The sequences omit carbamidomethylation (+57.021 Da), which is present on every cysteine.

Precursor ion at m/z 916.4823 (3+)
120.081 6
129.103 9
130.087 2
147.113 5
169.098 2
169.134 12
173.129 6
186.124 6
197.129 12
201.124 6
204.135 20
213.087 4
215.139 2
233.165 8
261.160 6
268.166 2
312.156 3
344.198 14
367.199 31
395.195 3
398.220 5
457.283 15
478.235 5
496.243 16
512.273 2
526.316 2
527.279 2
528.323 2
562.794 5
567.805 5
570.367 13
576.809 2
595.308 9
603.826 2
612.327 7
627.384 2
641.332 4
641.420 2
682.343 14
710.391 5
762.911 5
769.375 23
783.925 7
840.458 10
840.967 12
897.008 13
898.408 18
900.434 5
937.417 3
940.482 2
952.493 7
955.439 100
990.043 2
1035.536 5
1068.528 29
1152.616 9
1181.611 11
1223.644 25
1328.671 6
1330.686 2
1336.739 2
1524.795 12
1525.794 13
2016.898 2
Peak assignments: immonium F (120.081), y1-H2O (129.103), y1-NH3 (130.087), y1 (147.113), internal AP (169.098), internal PV-CO (169.134), internal VT-CO (173.129), y2-H2O (186.124), internal PV (197.129), internal VT (201.124), y2 (204.135), internal DP (213.087), a2 (233.165), b2 (261.160), internal VAP (268.166), internal PDV (312.156), internal PVF (344.198), y3 (367.199), b3 (398.220), internal PVFL (457.283), y4-H2O (478.235), y4 (496.243), internal PDVTV (512.273), b4 (526.316), b9^2+ (527.279), b10-H2O^2+ (567.805), internal PVFLL (570.367), b10^2+ (576.809), y5 (595.308), b11^2+ (612.327), y6 (682.343), b13^2+ (710.391), y14^2+ (762.911), y7 (769.375), b14^2+ (783.925), b15^2+ (840.458), b15^2+ 13C (840.967), b16^2+ (897.008), y8 (898.408), b8 (952.493), y9 (955.439), b18^2+ (990.043), b9-H2O (1035.536), y10 (1068.528), b10 (1152.616), y11 (1181.611), b11 (1223.644), y12 (1328.671), y14 (1524.795), y14 13C (1525.794)
Hits:
1. IFHKDPDVTVAPVFLLGESSVEYGK: confident, 99%
Monoisotopic mass: 2746.4218 Da | Precursor mass error: +1.2 ppm | Matched intensity: 93% | Cleavages seen: 19 of 24 | Protein: Fatty acid desaturase 3 (FADS3, Q9Y5Q0) | Precursor neutral mass: 2746.425 Da | Residues the ladder does not order: I1-F2, D5-V8, P12-V13

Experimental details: This one is from Homo sapiens. Acquired with HCD fragmentation.